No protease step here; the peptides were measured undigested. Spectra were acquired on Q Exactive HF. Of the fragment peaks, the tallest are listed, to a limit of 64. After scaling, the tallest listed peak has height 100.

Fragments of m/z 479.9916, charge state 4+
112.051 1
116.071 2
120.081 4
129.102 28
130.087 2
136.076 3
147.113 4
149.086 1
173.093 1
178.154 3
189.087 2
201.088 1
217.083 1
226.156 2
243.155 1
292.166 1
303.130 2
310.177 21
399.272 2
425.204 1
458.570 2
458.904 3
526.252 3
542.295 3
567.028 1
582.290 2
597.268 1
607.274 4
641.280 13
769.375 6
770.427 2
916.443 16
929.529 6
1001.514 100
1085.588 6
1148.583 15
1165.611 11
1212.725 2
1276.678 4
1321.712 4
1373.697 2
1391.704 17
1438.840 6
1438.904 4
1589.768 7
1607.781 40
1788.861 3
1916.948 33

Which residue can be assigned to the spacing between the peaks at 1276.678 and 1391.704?
The residue matching the gap of 115.026 is aspartate (D), residue mass 115.027.

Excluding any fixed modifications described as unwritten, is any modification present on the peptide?
The answer is no.

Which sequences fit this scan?
  ATRNRTSVDFKDTDYK, 99%

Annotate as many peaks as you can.
b9 at 1001.514 | b14 at 1607.781 | precursor at 1916.948 | y1-H2O at 129.102 | y2 at 310.177 | b12 at 1391.704 | y7 at 916.443 | b10 at 1148.583 | y5 at 641.280 | b14-H2O at 1589.768 | y6 at 769.375 | y1 at 147.113 | b11 at 1276.678 | Imm-F at 120.081 | y4 at 526.252 | Imm-Y at 136.076 | b12-H2O at 1373.697 | y1-NH3 at 130.087 | int(TS) at 189.087 | y14+++ at 582.290 | y2-H2O at 292.166 | y3 at 425.204 | b2 at 173.093 | int(DT) at 217.083

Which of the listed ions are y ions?
y1, y2, y3, y4, y5, y6, y7 and y14.

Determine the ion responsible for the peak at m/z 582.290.
m/z 582.290 represents y14+++, namely the last 14 residues (RNRTSVDFKDTDYK), charge 3+.

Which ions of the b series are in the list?
b2, b9, b10, b11, b12 and b14.

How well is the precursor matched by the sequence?
Error in ppm: -0.8 (calculated m/z 479.9920).